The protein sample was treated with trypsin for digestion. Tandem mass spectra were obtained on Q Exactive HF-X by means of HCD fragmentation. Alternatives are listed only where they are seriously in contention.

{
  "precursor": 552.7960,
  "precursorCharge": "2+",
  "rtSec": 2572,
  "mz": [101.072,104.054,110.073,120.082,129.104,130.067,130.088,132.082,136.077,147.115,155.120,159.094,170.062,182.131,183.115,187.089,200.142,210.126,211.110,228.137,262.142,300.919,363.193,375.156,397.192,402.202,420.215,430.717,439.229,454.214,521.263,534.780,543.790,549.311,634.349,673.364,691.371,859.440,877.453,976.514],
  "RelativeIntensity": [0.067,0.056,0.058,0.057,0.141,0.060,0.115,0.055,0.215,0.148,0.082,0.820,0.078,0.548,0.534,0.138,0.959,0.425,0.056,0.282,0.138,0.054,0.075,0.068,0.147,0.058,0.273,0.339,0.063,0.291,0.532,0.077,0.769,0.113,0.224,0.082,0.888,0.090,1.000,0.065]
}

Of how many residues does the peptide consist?
The peptide is 10 residues long.

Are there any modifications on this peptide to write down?
Nope.

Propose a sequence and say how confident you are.
QVWGLTGTDK (99%)

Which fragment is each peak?
877.453 → y(8)+
200.142 → a(2)+
691.371 → y(7)+
159.094 → Imm-W
543.790 → parent-H2O++
521.263 → y(5)+
210.126 → b(2)-H2O+
430.717 → y(8)-NH3++
454.214 → b(4)-NH3+
228.137 → b(2)+
420.215 → y(4)+
634.349 → y(6)+
147.115 → y(1)+
397.192 → b(3)-NH3+
129.104 → y(1)-H2O+
262.142 → y(2)+
130.088 → y(1)-NH3+
859.440 → y(8)-H2O+
673.364 → y(7)-H2O+
363.193 → y(3)+
375.156 → internal TGTD
101.072 → a(1)+
976.514 → y(9)+
439.229 → y(8)++
402.202 → y(4)-H2O+
211.110 → b(2)-NH3+